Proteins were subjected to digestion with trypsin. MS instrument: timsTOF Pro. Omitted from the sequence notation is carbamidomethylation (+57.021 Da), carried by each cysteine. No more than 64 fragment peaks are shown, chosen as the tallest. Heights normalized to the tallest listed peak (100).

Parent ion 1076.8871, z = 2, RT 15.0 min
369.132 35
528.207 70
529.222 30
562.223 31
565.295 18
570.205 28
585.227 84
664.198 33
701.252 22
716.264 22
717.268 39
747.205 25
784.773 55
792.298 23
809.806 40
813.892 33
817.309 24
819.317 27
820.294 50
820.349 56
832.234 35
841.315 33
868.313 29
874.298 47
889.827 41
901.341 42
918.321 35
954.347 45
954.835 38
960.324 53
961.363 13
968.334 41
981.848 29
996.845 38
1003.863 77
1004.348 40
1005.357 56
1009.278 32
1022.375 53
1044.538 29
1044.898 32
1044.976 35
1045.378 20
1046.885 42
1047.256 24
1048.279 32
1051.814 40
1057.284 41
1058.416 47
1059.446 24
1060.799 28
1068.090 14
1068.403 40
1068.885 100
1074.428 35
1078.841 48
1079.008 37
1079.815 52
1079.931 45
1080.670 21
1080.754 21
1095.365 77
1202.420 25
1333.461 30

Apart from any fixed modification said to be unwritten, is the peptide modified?
Yes. Modification(s): oxidation on M17.

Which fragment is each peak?
528.207	y4
585.227	y5
716.264	y6
817.309	y7
961.363	y9
1058.416	y10
1333.461	y12
562.223	b5
820.294	b7
1095.365	b9
784.773	b14++
968.334	b17++
1003.863	b18++

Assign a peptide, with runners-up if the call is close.
GKDTCEEDCPGSTMGYM[Oxidation]AQ, strong, 95%

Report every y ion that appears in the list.
y4, y5, y6, y7, y9, y10 and y12.

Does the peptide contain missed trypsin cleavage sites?
Count: 1. Location: after K2.

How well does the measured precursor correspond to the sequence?
Referenced to the computed m/z of 1076.8999, the error is -11.9 ppm.